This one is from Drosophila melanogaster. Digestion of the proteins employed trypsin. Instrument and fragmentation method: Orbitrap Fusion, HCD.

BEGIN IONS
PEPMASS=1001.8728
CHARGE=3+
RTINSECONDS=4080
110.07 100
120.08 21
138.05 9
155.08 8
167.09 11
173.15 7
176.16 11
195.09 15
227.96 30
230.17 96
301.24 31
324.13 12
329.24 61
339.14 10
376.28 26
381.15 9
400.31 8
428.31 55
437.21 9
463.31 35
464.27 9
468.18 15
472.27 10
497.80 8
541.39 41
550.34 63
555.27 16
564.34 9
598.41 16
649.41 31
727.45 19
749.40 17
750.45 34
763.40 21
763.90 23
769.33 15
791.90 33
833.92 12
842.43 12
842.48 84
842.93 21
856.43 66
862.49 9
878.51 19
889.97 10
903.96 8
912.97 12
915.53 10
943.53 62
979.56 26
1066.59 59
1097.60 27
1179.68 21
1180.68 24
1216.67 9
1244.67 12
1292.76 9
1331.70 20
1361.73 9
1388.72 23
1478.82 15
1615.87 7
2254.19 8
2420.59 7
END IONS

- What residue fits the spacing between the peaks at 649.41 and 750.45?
  Peak-to-peak difference 101.04; matches threonine (T), residue mass 101.05.

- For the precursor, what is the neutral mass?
  Neutral mass: 3002.597 Da; formula: (m/z − 1.00728) × 3.

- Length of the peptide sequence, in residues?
  25 residues long.

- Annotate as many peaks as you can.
    376.28 y1
  463.31 y2
  550.34 y3
  649.41 y4
  750.45 y5
  878.51 y6
  979.56 y7
  1066.59 y8
  1179.68 y9
  1292.76 y10
  1478.82 y12
  1615.87 y13
  329.24 b1
  428.31 b2
  541.39 b3
  598.41 b4
  727.45 b5
  842.48 b6
  943.53 b7
  1097.60 b9
  1244.67 b10
  1331.70 b11
  1388.72 b12
  763.40 b13++
  791.90 b14++
  856.43 b15++
  912.97 b16++
  903.96 b16-H2O++
  301.24 a1
  400.31 a2
  915.53 a7
  1216.67 a10
  155.08 int PG
  167.09 int GH-CO
  195.09 int GH
  324.13 int HGE
  339.14 int SGHG
  381.15 int GHGE
  437.21 int HGEI
  110.07 immonium H
  120.08 immonium F
  230.17 tag ion
  763.90 b13++ isotope
  1180.68 y9 isotope

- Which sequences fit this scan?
  [TMT6plex]-VVLGEDTPGFSGHGEIISTQTVSSK[TMT6plex] (confidence 99%)

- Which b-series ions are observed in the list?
  b1, b2, b3, b4, b5, b6, b7, b9, b10, b11, b12, b13, b14, b15 and b16.

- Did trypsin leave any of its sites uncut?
  None.

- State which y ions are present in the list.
  y1, y2, y3, y4, y5, y6, y7, y8, y9, y10, y12 and y13.

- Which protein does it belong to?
  Protein 4.1 homolog (cora, Q9V8R9), residues 1608 to 1632; the same sequence is also encoded elsewhere (other genes: 1).